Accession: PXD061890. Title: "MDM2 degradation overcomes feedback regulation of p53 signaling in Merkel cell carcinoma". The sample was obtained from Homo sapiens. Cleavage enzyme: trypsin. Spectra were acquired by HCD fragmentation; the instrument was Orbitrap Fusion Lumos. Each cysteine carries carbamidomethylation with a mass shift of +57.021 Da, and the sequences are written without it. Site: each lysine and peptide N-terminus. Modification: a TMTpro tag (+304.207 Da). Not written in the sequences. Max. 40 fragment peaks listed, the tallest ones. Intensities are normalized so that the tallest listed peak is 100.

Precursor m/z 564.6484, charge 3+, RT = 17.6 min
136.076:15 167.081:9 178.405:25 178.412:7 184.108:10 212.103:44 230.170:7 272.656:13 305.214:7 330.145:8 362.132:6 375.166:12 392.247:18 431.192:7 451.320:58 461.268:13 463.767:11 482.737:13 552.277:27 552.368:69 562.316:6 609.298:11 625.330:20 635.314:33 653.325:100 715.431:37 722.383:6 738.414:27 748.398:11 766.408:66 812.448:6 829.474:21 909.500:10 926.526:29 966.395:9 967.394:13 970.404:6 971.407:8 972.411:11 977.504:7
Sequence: SCTLPNYTK
How sure: confident, 99%
Modifications: only the fixed ones; Molecular formula: C62[13C]14H124N14[15N]4O22S; Monoisotopic mass: 1690.9209 Da; Matched intensity: 79%; Bond coverage: 8 of 8; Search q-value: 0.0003; Source protein: Structural maintenance of chromosomes flexible hinge domain-containing protein 1 (SMCHD1, A6NHR9); Location: 1709-1717
Ions assigned:
136.076 Imm-Y
184.108 internal PN-CO
212.103 internal PN
305.214 tag ion
375.166 internal PNY
392.247 b1
451.320 y1
463.767 y5++
552.277 b2
552.368 y2
562.316 y7-NH3++
625.330 a3
635.314 b3-H2O
653.325 b3
715.431 y3
738.414 a4
748.398 b4-H2O
766.408 b4
812.448 y4-NH3
829.474 y4
909.500 y5-NH3
926.526 y5
977.504 b6